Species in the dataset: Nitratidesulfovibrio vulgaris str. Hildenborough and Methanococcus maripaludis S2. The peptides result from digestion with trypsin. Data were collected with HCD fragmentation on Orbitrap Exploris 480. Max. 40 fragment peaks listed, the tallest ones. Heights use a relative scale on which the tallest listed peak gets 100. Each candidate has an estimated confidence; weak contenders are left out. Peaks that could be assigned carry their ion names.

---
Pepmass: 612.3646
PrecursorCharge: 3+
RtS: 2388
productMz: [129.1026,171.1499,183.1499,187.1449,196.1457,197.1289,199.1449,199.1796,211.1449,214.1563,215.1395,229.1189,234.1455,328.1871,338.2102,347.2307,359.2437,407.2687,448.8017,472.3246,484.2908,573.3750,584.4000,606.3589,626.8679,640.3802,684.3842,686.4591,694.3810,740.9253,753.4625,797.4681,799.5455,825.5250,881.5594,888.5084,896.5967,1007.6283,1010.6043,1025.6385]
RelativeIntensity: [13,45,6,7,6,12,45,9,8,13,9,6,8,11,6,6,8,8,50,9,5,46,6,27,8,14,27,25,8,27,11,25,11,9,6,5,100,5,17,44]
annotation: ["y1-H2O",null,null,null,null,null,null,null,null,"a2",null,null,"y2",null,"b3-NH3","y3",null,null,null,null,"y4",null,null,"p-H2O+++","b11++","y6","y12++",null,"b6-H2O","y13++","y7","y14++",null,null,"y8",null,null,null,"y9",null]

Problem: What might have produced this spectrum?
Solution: QILLDEIEKLGVHLSK
Certainty: confident, 99%
Probable co-eluting peptide: VVEPLITLALR, charge 2, m/z 612.39; its peaks: 199.14 b2; 328.19 b3; 359.24 y3; 472.32 y4; 573.38 y5; 686.46 y6; 799.55 y7; 896.60 y8; 1025.64 y9